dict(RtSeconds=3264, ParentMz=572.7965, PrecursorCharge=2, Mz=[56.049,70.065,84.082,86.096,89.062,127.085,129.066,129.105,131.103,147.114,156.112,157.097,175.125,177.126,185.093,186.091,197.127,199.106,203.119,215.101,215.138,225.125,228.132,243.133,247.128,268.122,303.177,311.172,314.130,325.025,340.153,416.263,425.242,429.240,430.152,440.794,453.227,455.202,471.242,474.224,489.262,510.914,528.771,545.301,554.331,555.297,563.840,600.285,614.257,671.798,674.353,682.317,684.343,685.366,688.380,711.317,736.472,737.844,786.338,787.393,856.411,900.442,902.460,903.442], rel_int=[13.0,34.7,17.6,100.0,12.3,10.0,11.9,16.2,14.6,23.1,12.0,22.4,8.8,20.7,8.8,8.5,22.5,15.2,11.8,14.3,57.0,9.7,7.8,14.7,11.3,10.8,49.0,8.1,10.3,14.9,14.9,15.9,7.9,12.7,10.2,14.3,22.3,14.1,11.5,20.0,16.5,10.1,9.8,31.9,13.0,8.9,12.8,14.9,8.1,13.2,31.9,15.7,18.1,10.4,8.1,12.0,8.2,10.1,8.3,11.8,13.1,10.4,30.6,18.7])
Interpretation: EIDLEELGAR
Assignment confidence: 99%
Competing matches: -
Theoretical neutral mass: 1143.5772 Da | Error: +1.1 ppm | Bond coverage: 5 of 9 | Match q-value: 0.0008 | Protein: TP53RK-binding protein (L484_027533, W9SMK9) | Position in protein: 126-135
Peak annotations: 303.177 -> y3; 416.263 -> y4; 545.301 -> y5; 674.353 -> y6; 902.460 -> y8; 243.133 -> b2; 471.242 -> b4; 600.285 -> b5; 225.125 -> b2-H2O; 340.153 -> b3-H2O; 453.227 -> b4-H2O; 711.317 -> b6-H2O; 215.138 -> a2; 86.096 -> Imm-L/I

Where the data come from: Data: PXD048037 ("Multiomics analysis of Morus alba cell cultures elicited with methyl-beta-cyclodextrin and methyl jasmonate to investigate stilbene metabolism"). Taxonomy: Morus alba. Lyophilized cells washed, phenol protein extraction, methanol/ammonium acetate precipitation, trypsin digestion, C18 cleanup; Agilent 1290 UHPLC with AdvanceBio Peptide mapping column, 3-40% ACN gradient, 6550 iFunnel Q-TOF, Auto MS/MS top 20, label-free. Digestion protease: trypsin. MS2 spectra: CID, acquired on 6550 iFunnel Q-TOF LC/MS.